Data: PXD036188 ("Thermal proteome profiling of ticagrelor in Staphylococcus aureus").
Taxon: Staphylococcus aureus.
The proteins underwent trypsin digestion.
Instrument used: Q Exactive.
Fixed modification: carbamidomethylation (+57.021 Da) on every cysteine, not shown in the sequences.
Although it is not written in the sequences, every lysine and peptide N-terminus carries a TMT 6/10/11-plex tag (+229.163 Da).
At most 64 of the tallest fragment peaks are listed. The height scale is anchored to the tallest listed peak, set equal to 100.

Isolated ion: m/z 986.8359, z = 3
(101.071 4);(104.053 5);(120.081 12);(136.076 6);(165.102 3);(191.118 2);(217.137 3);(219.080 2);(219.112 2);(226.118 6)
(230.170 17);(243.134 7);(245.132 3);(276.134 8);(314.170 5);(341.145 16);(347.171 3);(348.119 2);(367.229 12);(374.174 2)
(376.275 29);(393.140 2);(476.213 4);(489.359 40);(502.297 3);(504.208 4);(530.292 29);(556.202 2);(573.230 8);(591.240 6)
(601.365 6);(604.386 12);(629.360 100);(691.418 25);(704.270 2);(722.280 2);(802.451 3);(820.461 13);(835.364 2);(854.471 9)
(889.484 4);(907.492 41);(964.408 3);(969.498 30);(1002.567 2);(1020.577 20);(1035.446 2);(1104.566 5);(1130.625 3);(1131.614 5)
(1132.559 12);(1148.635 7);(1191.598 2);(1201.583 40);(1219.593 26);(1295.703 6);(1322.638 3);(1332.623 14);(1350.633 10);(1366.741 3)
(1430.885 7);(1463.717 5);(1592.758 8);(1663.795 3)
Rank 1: HYVPQDYSMLEAFQLSESDLK - 0.99
Elemental formula: C128[13C]8H206N28[15N]2O41S | Error: -0.9 ppm | Intensity explained: 95% | Bonds covered: 19 of 20 | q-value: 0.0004 | Neutral mass: 2957.486 Da | Residues the ladder does not order: P4-Q5
Explained peaks: 376.275 (y1); 489.359 (y2); 604.386 (y3); 691.418 (y4); 820.461 (y5); 907.492 (y6); 1020.577 (y7); 1148.635 (y8); 1295.703 (y9); 1366.741 (y10); 367.229 (b1); 530.292 (b2); 629.360 (b3); 854.471 (b5); 969.498 (b6); 1132.559 (b7); 1219.593 (b8); 1350.633 (b9); 1463.717 (b10); 1592.758 (b11); 1663.795 (b12); 802.451 (y5-18); 889.484 (y6-18); 1002.567 (y7-18); 1130.625 (y8-18); 1131.614 (y8-17); 1201.583 (b8-18); 1332.623 (b9-18); 502.297 (a2); 601.365 (a3); 1104.566 (a7); 1191.598 (a8); 1322.638 (a9); 191.118 (internal AF-28); 217.137 (internal ML-28); 219.080 (internal SM); 219.112 (internal AF); 226.118 (internal PQ); 243.134 (internal LE); 245.132 (internal ML); 276.134 (internal FQ); 314.170 (internal LEA); 341.145 (internal PQD); 347.171 (internal AFQ); 374.174 (internal MLE); 476.213 (internal EAFQ); 504.208 (internal PQDY); 591.240 (internal PQDYS); 722.280 (internal PQDYSM); 101.071 (imm Q); 104.053 (imm M); 120.081 (imm F); 136.076 (imm Y); 230.170 (whole tag)